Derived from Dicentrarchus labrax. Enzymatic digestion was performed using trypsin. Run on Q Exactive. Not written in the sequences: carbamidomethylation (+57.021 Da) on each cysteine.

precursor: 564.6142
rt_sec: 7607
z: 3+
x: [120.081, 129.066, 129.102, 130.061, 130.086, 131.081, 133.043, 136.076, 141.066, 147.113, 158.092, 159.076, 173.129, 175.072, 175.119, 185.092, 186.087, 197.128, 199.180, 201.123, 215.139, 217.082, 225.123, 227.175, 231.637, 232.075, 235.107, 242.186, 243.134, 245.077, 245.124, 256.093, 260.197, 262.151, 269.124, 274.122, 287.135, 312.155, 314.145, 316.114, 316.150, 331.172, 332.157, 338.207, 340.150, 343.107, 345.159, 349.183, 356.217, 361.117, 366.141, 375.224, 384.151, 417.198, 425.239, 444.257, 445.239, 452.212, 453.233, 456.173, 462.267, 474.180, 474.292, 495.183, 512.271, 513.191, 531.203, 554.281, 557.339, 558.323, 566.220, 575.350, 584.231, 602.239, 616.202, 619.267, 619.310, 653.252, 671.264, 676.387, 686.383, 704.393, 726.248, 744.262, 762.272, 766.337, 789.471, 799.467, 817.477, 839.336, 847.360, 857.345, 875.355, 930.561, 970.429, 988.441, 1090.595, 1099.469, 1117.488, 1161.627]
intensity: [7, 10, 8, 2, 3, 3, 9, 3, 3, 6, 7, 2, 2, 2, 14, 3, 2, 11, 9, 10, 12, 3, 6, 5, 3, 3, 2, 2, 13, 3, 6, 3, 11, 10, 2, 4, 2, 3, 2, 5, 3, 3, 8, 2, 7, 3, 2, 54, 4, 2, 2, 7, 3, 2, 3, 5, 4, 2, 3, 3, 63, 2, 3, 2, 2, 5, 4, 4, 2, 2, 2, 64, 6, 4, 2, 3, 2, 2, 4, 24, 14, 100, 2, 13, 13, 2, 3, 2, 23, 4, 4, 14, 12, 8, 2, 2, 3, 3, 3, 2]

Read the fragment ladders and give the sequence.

Neutral precursor mass: 1690.821 Da, from m/z 564.6142 at charge 3+.

y ladder, read from the C-terminal end, beginning with water plus a proton (19.018):
y1 175.119: +156.101 = R
y2 262.151: +87.032 = S
y3 349.183: +87.032 = S
y4 462.267: +113.084 = L/I
y5 575.350: +113.083 = L/I
y6 704.393: +129.043 = E
y7 817.477: +113.084 = L/I
y8 930.561: +113.084 = L/I
y9 1090.595: +160.034 = C(+57.02)
y10 1161.627: +71.032 = A
Between the last y ion and the whole peptide (MH+): 530.20 = a stretch that the mass alone does not identify

b series, read from the N-terminus, beginning at a proton (1.007):
b ion 129.066: +128.059 = a gap that fits Q, or A + G (order open)
b ion 186.087: +57.021 = G
b ion 287.135: +101.048 = T
b ion 531.203: +244.068 = a gap that fits D + E (order open)
b ion 602.239: +71.036 = A
b ion 762.272: +160.033 = C(+57.02)
b ion 875.355: +113.083 = L/I
b ion 988.441: +113.086 = L/I
b ion 1117.488: +129.047 = E

Sequence with mass gaps: <gap 128.059>GT<gap 244.068>ACLLELLSSR. Read L as L or I.

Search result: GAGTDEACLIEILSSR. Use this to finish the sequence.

128.059: GA, 128.059 by calculation
244.068: DE, 244.070 by calculation
Peptide mass: 1690.820 Da (calculated).

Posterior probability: 0.99
Peak annotations:
129.066,b2
131.081,internal-GT-CO
133.043,immonium C(cam)
141.066,internal-GT-H2O
158.092,a3
159.076,internal-GT
173.129,internal-LS-CO
175.072,internal-SS
175.119,y1
186.087,b3
199.180,internal-LI-CO
201.123,internal-LS
215.139,internal-IE-CO
217.082,internal-TD
225.123,internal-IE-H2O
227.175,internal-LI
231.637,y4++
232.075,internal-AC
243.134,internal-IE
245.077,internal-DE
245.124,y2-NH3
262.151,y2
269.124,b4-H2O
274.122,internal-CL
287.135,b4
316.114,internal-DEA
331.172,y3-H2O
332.157,y3-NH3
338.207,internal-LIE-H2O
343.107,internal-EAC-H2O
345.159,internal-ACL
349.183,y3
356.217,internal-LIE
361.117,internal-EAC
384.151,b5-H2O
444.257,y4-H2O
445.239,y4-NH3
462.267,y4
513.191,b6-H2O
531.203,b6
557.339,y5-H2O
558.323,y5-NH3
575.350,y5
584.231,b7-H2O
602.239,b7
686.383,y6-H2O
704.393,y6
744.262,b8-H2O
762.272,b8
799.467,y7-H2O
817.477,y7
847.360,a9
857.345,b9-H2O
875.355,b9
930.561,y8
970.429,b10-H2O
988.441,b10
1090.595,y9
1099.469,b11-H2O
1117.488,b11
1161.627,y10